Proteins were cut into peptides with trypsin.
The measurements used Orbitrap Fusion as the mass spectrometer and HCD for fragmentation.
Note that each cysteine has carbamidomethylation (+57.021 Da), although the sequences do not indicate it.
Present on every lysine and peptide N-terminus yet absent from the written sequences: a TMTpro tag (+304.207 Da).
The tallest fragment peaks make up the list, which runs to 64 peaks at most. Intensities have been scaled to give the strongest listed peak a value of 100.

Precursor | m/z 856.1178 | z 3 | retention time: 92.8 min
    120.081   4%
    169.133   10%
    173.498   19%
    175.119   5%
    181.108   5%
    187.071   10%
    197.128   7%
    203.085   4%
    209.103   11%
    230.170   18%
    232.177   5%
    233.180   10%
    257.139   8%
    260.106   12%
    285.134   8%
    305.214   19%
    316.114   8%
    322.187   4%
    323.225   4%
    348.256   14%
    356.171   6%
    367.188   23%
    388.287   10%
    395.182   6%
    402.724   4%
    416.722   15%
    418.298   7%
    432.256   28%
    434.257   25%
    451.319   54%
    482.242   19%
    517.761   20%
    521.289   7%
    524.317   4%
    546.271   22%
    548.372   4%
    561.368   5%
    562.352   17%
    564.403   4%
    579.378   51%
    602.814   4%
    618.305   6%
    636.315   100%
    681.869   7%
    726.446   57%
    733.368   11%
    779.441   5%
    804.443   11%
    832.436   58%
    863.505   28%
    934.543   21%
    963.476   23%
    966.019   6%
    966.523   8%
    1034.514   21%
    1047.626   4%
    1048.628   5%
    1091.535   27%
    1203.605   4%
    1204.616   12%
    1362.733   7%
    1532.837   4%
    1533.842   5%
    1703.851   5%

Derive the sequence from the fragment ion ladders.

Precursor: m/z 856.1178; charge: 3+; neutral mass: 2565.332 Da.

y series | from C-terminus | start H2O + H+ (19.018):
y1 451.319: +432.301 = K(+304.21)
y2 579.378: +128.059 = Q
y3 726.446: +147.068 = F
y4 863.505: +137.059 = H
y5 934.543: +71.038 = A
y6 1047.626: +113.083 = L/I
y? 1362.733: +315.107 = a mass that would fit E + W
y? 1532.837: +170.104 = a mass that would fit A + V, or G + L/I
From the final y ion to the full peptide (MH+): 1033.50 = a gap that this step does not resolve

We read the b series from the N-terminus, starting from a proton (1.007):
b1 434.257: +433.250 = E with the terminal +304.21
b2 521.289: +87.032 = S
b3 636.315: +115.026 = D
b4 733.368: +97.053 = P
b5 832.436: +99.068 = V
b6 963.476: +131.040 = M
b7 1034.514: +71.038 = A
b8 1091.535: +57.021 = G
b9 1204.616: +113.081 = L/I
b? 1703.851: +499.235 = a gap that this step does not resolve

The steps fix ESDPVMAGL{315.107}LAHFQK, where a mass stands for residues that they leave open. L stands for leucine or isoleucine, which have the same mass.

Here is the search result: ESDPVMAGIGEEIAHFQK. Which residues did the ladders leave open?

GEE weighs 315.107, for the gap of 315.107.
Total: 2565.339 Da calculated, 2565.332 Da from the precursor.

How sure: very strong
Ions assigned: y1+ = 451.319; y2+ = 579.378; y3+ = 726.446; y4+ = 863.505; y4++ = 432.256; y5+ = 934.543; y6+ = 1047.626; y6++ = 524.317; y9+ = 1362.733; y9++ = 681.869; y11+ = 1532.837; y15++ = 966.019; b1+ = 434.257; b2+ = 521.289; b3+ = 636.315; b4+ = 733.368; b5+ = 832.436; b6+ = 963.476; b7+ = 1034.514; b8+ = 1091.535; b9+ = 1204.616; b14+ = 1703.851; y2-H2O+ = 561.368; y2-NH3+ = 562.352; b3-H2O+ = 618.305; a5+ = 804.443; internal PV-CO = 169.133; internal AH-CO = 181.108; internal GE = 187.071; internal PV = 197.128; internal MA = 203.085; internal AH = 209.103; internal HF-CO = 257.139; internal MAG = 260.106; internal HF = 285.134; internal GEE = 316.114; internal IAH = 322.187; internal AHF = 356.171; F immonium = 120.081; tag ion = 305.214; y15++ M+1 = 966.523; y6+ M+1 = 1048.628; y11+ M+1 = 1533.842